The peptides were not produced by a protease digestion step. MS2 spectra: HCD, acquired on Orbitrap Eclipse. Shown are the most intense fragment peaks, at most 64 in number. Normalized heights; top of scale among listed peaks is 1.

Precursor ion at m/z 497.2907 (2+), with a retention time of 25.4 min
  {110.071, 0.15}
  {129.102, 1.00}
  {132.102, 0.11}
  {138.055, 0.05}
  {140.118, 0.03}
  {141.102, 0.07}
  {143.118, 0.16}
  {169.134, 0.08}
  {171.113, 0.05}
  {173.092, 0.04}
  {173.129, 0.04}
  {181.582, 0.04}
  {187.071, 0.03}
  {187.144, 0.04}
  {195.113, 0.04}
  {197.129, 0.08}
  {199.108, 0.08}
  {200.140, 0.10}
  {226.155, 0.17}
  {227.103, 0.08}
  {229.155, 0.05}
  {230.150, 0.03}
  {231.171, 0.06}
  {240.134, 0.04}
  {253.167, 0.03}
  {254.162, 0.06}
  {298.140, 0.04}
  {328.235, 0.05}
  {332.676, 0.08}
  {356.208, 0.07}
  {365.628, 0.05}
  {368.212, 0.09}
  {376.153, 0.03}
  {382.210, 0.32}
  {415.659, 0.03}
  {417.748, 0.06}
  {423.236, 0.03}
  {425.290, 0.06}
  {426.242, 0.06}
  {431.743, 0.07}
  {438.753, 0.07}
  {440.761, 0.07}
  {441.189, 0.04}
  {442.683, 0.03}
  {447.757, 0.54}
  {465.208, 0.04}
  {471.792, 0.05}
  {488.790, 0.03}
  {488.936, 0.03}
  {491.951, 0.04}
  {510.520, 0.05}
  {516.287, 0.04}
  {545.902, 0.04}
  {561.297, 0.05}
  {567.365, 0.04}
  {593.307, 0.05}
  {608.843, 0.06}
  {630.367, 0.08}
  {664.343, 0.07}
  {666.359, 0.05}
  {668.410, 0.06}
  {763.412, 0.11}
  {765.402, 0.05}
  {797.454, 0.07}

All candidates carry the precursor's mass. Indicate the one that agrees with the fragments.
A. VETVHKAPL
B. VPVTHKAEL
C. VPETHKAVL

C fits best. Series b and y, matched ions: 4 for A, 5 for B and 10 for C.

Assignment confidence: 0.99
Peaks accounted for:
mz,ion
132.102,y(1)
231.171,y(2)
567.365,y(5)
668.410,y(6)
797.454,y(7)
447.757,y(8)²⁺
197.129,b(2)
763.412,b(7)
382.210,b(7)²⁺
431.743,b(8)²⁺
438.753,y(8)-H2O²⁺
169.134,a(2)
465.208,internal-PETH
593.307,internal-PETHK
664.343,internal-PETHKA
110.071,Imm-H